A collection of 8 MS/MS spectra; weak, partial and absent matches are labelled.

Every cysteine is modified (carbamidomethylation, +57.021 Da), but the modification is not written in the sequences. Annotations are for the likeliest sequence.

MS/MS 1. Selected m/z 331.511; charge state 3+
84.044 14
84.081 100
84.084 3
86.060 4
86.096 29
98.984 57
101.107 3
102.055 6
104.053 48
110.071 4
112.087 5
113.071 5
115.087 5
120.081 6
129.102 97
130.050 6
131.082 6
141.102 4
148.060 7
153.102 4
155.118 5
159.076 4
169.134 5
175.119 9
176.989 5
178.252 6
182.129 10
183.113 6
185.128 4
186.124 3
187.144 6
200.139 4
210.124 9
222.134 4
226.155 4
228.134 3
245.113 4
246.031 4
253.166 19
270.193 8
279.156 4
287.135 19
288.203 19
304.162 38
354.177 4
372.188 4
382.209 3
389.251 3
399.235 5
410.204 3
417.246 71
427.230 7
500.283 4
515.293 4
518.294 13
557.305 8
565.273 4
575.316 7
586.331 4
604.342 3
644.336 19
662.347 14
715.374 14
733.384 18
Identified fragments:
* 84.044 = Imm-E-H2O
* 84.081 = Imm-K-NH3
* 86.096 = Imm-L/I
* 101.107 = Imm-K
* 102.055 = Imm-E
* 104.053 = Imm-M
* 112.087 = Imm-R-NH3
* 130.050 = y1-H2O
* 148.060 = y1
* 279.156 = y5-H2O 2+
* 287.135 = y2-NH3
* 304.162 = y2
* 399.235 = y3-H2O
* 417.246 = y3
* 500.283 = y4-H2O
* 518.294 = y4
* 557.305 = y5-H2O
* 575.316 = y5
* 644.336 = y6-H2O
* 662.347 = y6
* 715.374 = y7-H2O
* 733.384 = y7
First choice: MKASGTLRE
ID confidence: 99%
Mods: none
Formula: C40H73N13O14S
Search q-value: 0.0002

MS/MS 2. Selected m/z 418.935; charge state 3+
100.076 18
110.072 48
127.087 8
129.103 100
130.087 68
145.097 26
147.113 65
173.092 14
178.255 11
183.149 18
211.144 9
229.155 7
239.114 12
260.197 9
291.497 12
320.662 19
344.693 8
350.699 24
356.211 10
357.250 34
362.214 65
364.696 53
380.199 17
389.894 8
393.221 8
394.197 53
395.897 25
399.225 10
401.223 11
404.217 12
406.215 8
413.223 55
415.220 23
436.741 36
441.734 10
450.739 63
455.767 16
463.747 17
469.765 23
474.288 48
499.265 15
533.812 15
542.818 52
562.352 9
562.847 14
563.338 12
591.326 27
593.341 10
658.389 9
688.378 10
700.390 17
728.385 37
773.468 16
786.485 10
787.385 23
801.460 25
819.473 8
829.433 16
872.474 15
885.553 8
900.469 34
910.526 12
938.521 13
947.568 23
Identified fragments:
* 562.352 = y9-H2O 2+
* 562.847 = y9-NH3 2+
* 658.389 = y5
* 786.485 = y6
* 885.553 = y7
First choice: LQKVKQLRLE
ID confidence: 70%
Other possibilities: something unlisted - 30%

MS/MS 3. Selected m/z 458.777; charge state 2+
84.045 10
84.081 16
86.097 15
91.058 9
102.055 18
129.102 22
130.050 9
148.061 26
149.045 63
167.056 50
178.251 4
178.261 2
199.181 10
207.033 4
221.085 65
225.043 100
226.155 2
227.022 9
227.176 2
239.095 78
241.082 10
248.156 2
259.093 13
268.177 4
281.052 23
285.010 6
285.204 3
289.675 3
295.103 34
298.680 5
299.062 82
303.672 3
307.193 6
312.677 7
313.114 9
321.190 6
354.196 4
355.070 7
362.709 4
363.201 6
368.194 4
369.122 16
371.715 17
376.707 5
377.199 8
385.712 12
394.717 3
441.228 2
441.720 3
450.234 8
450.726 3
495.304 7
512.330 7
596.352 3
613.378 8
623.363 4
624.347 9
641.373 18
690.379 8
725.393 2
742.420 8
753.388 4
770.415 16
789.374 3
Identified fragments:
* 84.045 = Imm-E-H2O
* 84.081 = Imm-K-NH3
* 86.097 = Imm-L/I
* 102.055 = Imm-E
* 130.050 = y1-H2O
* 148.061 = y1
* 199.181 = a2
* 227.176 = b2
* 259.093 = y2-NH3
* 690.379 = y6
First choice: LIAKSKQE
ID confidence: 20%
Other possibilities: LIRMVRE - 15%; LLKSQAKE - 10%; LIVRMRE - 5%; something unlisted - 50%
Another sequence also explains some of the peaks.

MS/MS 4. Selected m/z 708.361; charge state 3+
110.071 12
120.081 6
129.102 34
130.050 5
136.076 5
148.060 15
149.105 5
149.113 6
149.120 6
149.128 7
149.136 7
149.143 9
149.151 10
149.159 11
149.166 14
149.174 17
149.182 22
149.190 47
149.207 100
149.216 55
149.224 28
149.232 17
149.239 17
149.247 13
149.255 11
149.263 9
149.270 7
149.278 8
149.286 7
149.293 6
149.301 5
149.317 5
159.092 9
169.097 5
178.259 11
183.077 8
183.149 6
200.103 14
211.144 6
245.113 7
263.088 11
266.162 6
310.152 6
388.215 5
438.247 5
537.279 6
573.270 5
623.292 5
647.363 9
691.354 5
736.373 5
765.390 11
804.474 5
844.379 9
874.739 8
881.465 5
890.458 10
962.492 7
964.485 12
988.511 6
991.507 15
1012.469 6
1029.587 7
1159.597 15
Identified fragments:
* 110.071 = Imm-H
* 130.050 = y1-H2O
* 148.060 = y1
* 183.077 = b2-NH3
* 200.103 = b2
* 263.088 = y2
* 310.152 = b4-H2O
* 623.292 = b7
* 736.373 = b8
* 765.390 = b16-H2O 2+
* 881.465 = b18 2+
* 890.458 = y8
* 962.492 = y19 2+
* 964.485 = b10
* 988.511 = b20 2+
* 991.507 = y9
* 1159.597 = y11
First choice: AQAGTGHIIDPATSARLTVDE
ID confidence: 90%
Mods: none
Formula: C89H147N27O33
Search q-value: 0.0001

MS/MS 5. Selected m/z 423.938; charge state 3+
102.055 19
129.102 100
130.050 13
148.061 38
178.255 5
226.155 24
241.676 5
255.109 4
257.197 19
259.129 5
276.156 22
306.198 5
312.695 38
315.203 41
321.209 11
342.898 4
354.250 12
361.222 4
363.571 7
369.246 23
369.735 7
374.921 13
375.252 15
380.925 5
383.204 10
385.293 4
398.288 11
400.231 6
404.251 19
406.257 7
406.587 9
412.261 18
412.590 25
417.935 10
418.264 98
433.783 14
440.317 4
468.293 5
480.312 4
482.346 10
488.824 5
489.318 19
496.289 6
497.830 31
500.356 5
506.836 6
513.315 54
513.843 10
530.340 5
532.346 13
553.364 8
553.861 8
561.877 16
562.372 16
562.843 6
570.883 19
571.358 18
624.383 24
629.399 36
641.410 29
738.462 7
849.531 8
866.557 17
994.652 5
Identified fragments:
* 102.055 = Imm-E
* 130.050 = y1-H2O
* 148.061 = y1
* 226.155 = internal KP
* 257.197 = internal KK
* 259.129 = y2-NH3
* 276.156 = y2
* 306.198 = y5-H2O 2+
* 312.695 = b5-NH3 2+
* 315.203 = y5 2+
* 321.209 = b5 2+
* 342.898 = y8 3+
* 354.250 = internal KPK
* 361.222 = b6-NH3 2+
* 369.735 = b6 2+
* 383.204 = b3-NH3
* 385.293 = internal KKK
* 398.288 = internal RLK
* 400.231 = b3
* 404.251 = y3
* 417.935 = prec-H2O 3+
* 418.264 = prec-NH3 3+
* 433.783 = b7 2+
* 482.346 = internal KPKK
* 488.824 = b8-H2O 2+
* 489.318 = b8-NH3 2+
* 496.289 = b4-NH3
* 497.830 = b8 2+
* 513.315 = b4
* 513.843 = y8 2+
* 532.346 = y4
* 553.364 = b9-NH3 2+
* 553.861 = b9-NH3 2+ 13C
* 561.877 = b9 2+
* 562.843 = y9-NH3 2+
* 571.358 = y9 2+
* 624.383 = b5-NH3
* 629.399 = y5
* 641.410 = b5
* 738.462 = b6
* 849.531 = b7-NH3
* 866.557 = b7
* 994.652 = b8
First choice: KDRLKPKKKE
ID confidence: 99%
Mods: none
Formula: C56H104N18O15
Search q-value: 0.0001

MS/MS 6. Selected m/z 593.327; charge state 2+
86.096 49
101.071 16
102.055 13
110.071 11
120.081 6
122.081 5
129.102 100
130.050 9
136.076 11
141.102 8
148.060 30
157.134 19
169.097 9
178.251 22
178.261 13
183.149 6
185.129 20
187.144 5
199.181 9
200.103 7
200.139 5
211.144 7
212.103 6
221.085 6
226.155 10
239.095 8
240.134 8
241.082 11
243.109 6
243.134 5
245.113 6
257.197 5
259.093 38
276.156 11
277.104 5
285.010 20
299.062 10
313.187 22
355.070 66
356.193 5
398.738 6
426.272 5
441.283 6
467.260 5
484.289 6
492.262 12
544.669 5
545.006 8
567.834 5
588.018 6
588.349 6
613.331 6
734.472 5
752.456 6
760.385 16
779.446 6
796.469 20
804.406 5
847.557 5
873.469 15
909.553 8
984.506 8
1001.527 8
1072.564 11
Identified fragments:
* 86.096 = Imm-L/I
* 101.071 = Imm-Q
* 102.055 = Imm-E
* 130.050 = y1-H2O
* 148.060 = y1
* 157.134 = a2
* 185.129 = b2
* 259.093 = y2-H2O
* 277.104 = y2
* 313.187 = b3
* 356.193 = internal NQL
* 398.738 = b7 2+
* 426.272 = b4
* 441.283 = internal AQLK
* 484.289 = internal QLKN
* 492.262 = y8-H2O 2+
* 760.385 = y6
* 779.446 = b7-NH3
* 796.469 = b7
* 873.469 = y7
* 909.553 = b8
* 984.506 = y8-NH3
* 1001.527 = y8
* 1072.564 = y9
First choice: IAQLKNQLEE
ID confidence: 99%
Mods: none
Formula: C51H88N14O18
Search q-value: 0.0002

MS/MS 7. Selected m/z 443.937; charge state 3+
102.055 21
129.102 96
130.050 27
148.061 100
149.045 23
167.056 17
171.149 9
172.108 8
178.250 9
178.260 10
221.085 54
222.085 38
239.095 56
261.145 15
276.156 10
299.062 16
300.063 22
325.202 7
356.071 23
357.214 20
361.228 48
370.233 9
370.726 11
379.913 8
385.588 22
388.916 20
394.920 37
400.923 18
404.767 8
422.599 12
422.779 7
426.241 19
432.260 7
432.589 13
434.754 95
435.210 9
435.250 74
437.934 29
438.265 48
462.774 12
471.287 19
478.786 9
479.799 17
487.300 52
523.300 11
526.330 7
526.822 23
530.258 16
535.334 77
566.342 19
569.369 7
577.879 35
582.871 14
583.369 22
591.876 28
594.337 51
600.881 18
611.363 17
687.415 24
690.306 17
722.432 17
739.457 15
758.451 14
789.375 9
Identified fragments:
* 102.055 = Imm-E
* 130.050 = y1-H2O
* 148.061 = y1
* 261.145 = y2
* 325.202 = y8 3+
* 357.214 = b3
* 437.934 = prec-H2O 3+
* 438.265 = prec-NH3 3+
* 462.774 = b8-NH3 2+
* 471.287 = b8 2+
* 478.786 = y8-NH3 2+
* 487.300 = y8 2+
* 526.330 = b9-H2O 2+
* 526.822 = b9-NH3 2+
* 535.334 = b9 2+
* 582.871 = b10-H2O 2+
* 583.369 = b10-NH3 2+
* 591.876 = b10 2+
First choice: KIDRRSGKKLE
ID confidence: 90%
Mods: none
Formula: C56H104N20O17
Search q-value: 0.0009

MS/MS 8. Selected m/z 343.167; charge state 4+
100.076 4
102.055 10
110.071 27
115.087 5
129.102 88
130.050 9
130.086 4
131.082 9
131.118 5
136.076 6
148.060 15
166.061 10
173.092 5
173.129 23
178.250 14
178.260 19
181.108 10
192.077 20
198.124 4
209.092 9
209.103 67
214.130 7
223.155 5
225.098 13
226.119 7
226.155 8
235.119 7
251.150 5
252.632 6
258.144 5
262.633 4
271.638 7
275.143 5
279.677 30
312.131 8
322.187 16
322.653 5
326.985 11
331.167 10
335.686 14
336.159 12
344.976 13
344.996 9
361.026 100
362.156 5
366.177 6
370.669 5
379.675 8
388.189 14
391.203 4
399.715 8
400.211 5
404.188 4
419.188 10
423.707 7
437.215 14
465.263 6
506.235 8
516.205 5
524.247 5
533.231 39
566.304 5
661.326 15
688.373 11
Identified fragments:
* 102.055 = Imm-E
* 110.071 = Imm-H
* 130.050 = y1-H2O
* 148.060 = y1
* 181.108 = a2
* 209.103 = b2
* 322.187 = b3
* 322.653 = y5-NH3 2+
* 331.167 = y5 2+
* 366.177 = internal HID
* 379.675 = y6-NH3 2+
* 388.189 = y6 2+
* 419.188 = y3
* 423.707 = y7 2+
* 437.215 = b4
* 506.235 = b5-H2O
* 516.205 = y4-NH3
* 524.247 = b5
* 533.231 = y4
* 661.326 = y5
First choice: AHIDSANKNRDE
ID confidence: 99%
Mods: none
Formula: C54H88N20O22
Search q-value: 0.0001

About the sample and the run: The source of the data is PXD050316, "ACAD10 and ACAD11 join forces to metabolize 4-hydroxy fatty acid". Sampled organism(s): Homo sapiens. The sample: material: cell lysate affinity pull-down; extract: anti-HA pull-down. Peptides were produced with Glu-C as the protease. Spectra were recorded on Orbitrap Fusion Lumos using HCD fragmentation.